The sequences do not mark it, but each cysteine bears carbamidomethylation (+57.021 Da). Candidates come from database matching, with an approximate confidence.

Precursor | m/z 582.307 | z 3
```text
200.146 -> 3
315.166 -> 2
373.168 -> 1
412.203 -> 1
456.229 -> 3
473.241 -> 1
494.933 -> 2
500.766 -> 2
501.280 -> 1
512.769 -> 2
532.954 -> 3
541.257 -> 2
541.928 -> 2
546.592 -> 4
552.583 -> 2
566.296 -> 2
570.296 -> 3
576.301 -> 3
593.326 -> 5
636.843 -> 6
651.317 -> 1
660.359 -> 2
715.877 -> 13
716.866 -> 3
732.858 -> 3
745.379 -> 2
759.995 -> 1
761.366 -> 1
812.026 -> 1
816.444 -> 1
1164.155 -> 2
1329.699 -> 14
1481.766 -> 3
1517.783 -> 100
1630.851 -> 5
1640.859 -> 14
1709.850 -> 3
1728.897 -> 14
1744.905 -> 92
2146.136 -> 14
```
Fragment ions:
500.766 → y8++
593.326 → y10++
636.843 → y11++
1329.699 → y12
715.877 → y13++
1517.783 → y14
1630.851 → y15
315.166 → b3
473.241 → b5
745.379 → b8
373.168 → y3-NH3
576.301 → parent-H2O+++
1744.905 → parent
Proposed sequence: NLSTGSGKPK[+86.0368]AIDQDK
P(correct): 35%
Precursor neutral mass: 1743.899 Da

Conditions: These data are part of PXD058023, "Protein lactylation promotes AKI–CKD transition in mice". The sample under study is from Mus musculus. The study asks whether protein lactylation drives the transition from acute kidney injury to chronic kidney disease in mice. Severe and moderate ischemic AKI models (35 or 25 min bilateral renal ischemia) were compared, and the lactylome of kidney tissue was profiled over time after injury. Sample conditions: material: kidney. The proteins had been digested by trypsin. Acquisition instrument: timsTOF Pro. Fragment peaks have been charge-reduced to 1+ wherever their charge could be determined.